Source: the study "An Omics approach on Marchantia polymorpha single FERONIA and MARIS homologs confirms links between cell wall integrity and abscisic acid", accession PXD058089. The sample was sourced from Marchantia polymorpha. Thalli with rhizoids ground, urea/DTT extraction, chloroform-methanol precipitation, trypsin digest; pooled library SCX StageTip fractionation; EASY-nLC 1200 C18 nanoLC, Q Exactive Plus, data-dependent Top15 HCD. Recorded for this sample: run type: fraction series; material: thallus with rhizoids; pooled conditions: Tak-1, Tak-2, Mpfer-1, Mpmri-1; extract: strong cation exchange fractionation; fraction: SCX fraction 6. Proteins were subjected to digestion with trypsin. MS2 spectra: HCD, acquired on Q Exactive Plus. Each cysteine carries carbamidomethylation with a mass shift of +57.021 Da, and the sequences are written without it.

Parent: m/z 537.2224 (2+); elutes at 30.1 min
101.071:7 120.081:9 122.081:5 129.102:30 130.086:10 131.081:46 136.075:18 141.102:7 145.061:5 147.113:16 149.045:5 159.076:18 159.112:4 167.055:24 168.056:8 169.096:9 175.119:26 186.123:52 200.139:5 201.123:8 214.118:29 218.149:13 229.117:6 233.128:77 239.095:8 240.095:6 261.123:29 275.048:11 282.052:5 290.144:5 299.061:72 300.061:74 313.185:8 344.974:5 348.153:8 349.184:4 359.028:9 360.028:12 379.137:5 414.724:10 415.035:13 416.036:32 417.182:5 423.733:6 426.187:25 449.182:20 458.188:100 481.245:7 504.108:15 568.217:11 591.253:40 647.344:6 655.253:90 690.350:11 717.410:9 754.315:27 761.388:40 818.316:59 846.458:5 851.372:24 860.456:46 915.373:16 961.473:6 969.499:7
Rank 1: SAPYSMM(+15.99)DR, moderate, 65%; or SAPYSM(+15.99)MDR, very weak, 35%
Localization is not certain.
Protein: NAD-dependent epimerase/dehydratase domain-containing protein (AXG93_1757s1090, A0A176WNV3) | Organism: Marchantia polymorpha
Fragment assignments (top candidate): 458.19 y7(2+) | 655.25 y5 | 818.32 y6 | 131.08 a2 | 591.25 y5-CH4SO | 754.32 y6-CH4SO | 175.12 y1 | 426.19 y7-CH4SO(2+) | 851.37 y7-CH4SO | 449.18 y7-H2O(2+) | 159.08 b2 | 136.08 imm. Y | 915.37 y7 | 568.22 y4 | 348.15 internal-PYS | 290.14 y2
Likely co-fragmented peptide: NVVANNLSSR/2 at m/z 537.29, with 214.12 b2 | 313.19 b3 | 349.18 y3 | 690.35 y6 | 761.39 y7 | 860.46 y8